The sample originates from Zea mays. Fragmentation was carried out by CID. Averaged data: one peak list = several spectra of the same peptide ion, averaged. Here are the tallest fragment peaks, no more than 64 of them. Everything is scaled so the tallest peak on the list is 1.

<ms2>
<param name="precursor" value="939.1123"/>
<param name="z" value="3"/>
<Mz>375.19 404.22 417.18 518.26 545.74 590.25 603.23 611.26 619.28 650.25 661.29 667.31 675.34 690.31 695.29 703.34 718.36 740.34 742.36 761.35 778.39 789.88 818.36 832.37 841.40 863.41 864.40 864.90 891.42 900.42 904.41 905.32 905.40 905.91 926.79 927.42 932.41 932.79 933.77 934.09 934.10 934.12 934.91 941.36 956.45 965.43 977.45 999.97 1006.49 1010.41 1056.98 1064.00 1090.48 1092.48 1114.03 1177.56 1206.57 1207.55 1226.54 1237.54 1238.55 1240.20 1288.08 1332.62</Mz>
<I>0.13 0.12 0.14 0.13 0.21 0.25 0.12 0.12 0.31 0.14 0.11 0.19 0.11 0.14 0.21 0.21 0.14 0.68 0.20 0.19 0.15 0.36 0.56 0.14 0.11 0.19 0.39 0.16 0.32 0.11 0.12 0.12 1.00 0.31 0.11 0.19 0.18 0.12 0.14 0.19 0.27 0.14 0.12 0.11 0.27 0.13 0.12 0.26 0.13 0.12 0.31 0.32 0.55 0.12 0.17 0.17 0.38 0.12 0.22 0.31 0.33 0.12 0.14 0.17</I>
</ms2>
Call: SGPYGQIFRPDNFVFGQSGAGN[+0.9840]NWAK, probability 80%; or SGPYGQIFRPDNFVFGQSGAGNN[+0.9840]WAK, probability 15%
Fragment ions (best match):
mz,ion
905.40,y9
740.34,b13²⁺
818.36,y8
1090.48,y11
789.88,b14²⁺
1238.55,y12+i
619.28,y12²⁺
1237.54,y12
1056.98,y19²⁺
590.25,b6
703.34,b7
545.74,y11²⁺
742.36,y14²⁺
863.41,b15²⁺
761.35,y7
1332.62,b12
1177.56,y21²⁺
690.31,y6
832.37,b8-H2O
1006.49,b9
518.26,y4
404.22,y3
675.34,a7